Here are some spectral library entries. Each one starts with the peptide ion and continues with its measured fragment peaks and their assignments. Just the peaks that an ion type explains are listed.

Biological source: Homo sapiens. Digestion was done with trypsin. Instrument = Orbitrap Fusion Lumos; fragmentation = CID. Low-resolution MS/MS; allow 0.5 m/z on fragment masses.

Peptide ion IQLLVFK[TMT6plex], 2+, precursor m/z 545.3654
[225.09:3] [b2-NH3]
[242.13:18] [b2]
[355.18:23] [b3]
[356.13:3] [b3 isotope]
[376.25:27] [y1]
[377.22:3] [y1 isotope]
[424.73:3] [y5++]
[440.23:6] [a4]
[468.27:30] [b4]
[469.21:4] [b4 isotope]
[523.34:100] [y2]
[524.32:11] [y2 isotope]
[536.53:10] [prec-H2O++]
[550.35:3] [b5-NH3]
[567.38:54] [b5]
[568.37:10] [b5 isotope]
[622.40:53] [y3]
[623.37:12] [y3 isotope]
[714.41:15] [b6]
[715.38:5] [b6 isotope]
[735.50:24] [y4]
[736.50:6] [y4 isotope]
[848.56:33] [y5]
[849.55:8] [y5 isotope]
Conf.: 99%

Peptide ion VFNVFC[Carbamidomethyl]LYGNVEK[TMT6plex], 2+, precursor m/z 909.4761
[361.17:8] [b3]
[376.24:28] [y1]
[432.22:6] [a4]
[460.23:9] [b4]
[487.30:7] [y2-H2O]
[505.32:49] [y2]
[590.19:6] [b5-NH3]
[604.42:21] [y3]
[607.41:6] [b5]
[718.43:31] [y4]
[719.39:6] [y4 isotope]
[750.26:7] [b6-NH3]
[767.34:9] [b6]
[775.46:100] [y5]
[776.39:12] [y5 isotope]
[786.43:11] [y11++]
[863.38:33] [b7-NH3]
[864.30:8] [b7-NH3 isotope]
[880.45:25] [b7]
[881.40:8] [b7 isotope]
[900.74:17] [prec-H2O++]
[938.53:75] [y6]
[939.56:10] [y6 isotope]
[1026.46:35] [b8-NH3]
[1027.45:10] [b8-NH3 isotope]
[1043.50:42] [b8]
[1044.53:11] [b8 isotope]
[1051.61:28] [y7]
[1052.60:8] [y7 isotope]
[1083.52:6] [b9-NH3]
[1100.57:13] [b9]
[1211.66:45] [y8]
[1212.74:8] [y8 isotope]
[1214.65:8] [b10]
[1313.62:40] [b11]
[1358.74:36] [y9]
[1359.74:10] [y9 isotope]
[1425.69:7] [b12-NH3]
[1442.75:31] [b12]
Conf.: 99%

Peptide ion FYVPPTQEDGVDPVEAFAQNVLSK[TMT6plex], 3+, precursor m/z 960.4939
[311.12:9] [b2]
[376.22:36] [y1]
[377.18:12] [y1 isotope]
[410.17:16] [b3]
[463.26:57] [y2]
[464.17:15] [y2 isotope]
[576.38:100] [y3]
[577.36:41] [y3 isotope]
[675.39:13] [y4]
[789.52:23] [y5]
[824.36:36] [y13++]
[988.59:14] [y7]
[1135.61:12] [y8]
[1233.55:23] [b11]
[1235.93:57] [y21++]
[1348.62:8] [b12]
Conf.: 99%